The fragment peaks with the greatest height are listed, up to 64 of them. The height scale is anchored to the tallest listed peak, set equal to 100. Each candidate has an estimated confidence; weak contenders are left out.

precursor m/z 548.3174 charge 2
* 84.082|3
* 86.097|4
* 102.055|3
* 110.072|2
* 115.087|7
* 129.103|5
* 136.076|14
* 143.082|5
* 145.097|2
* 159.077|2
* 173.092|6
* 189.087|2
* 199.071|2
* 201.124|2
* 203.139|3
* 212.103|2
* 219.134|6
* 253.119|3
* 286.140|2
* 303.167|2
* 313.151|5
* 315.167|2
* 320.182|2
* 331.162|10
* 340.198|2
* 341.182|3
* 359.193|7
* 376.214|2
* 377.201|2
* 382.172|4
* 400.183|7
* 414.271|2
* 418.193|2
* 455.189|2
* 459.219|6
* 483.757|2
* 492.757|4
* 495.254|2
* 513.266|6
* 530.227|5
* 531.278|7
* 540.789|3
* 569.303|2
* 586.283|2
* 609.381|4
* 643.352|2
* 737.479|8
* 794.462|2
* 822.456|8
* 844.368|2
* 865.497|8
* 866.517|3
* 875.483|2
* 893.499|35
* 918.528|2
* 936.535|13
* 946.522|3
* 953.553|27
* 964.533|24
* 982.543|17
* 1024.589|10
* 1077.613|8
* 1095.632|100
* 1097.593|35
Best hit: AASEKRLHAL (confidence 99%)
Modifications: none | Chemical formula: C47H82N16O14 | Calculated mass: 1094.6196 Da | Mass error: +0.6 ppm | Matched intensity: 56% | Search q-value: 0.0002 | Source protein: E3 ubiquitin-protein ligase TM129 (TMEM129, A0AVI4) | Position in protein: 77-86 | Species: Homo sapiens | Observed mass: 1094.620 Da | Order not fixed by the main ion series: none
Assigned peaks:
- 203.14: y2
- 340.20: y3
- 609.38: y5
- 737.48: y6
- 866.52: y7
- 953.55: y8
- 1024.59: y9
- 143.08: b2
- 643.35: b6
- 893.50: b8
- 964.53: b9
- 936.54: y8-NH3
- 212.10: b3-H2O
- 875.48: b8-H2O
- 946.52: b9-H2O
- 115.09: a2
- 865.50: a8
- 1095.63: prec
- 84.08: imm. K-NH3
- 86.10: imm. L/I
- 102.06: imm. E
- 110.07: imm. H

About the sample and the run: The sample derives from Homo sapiens. Conditions of this sample: material: ovarian tumor tissue; clinical group: high-grade serous ovarian carcinoma; extract: MHC class I immunoprecipitated peptides (W6/32). The peptides were not produced by a protease digestion step. The spectra were recorded on Q Exactive HF.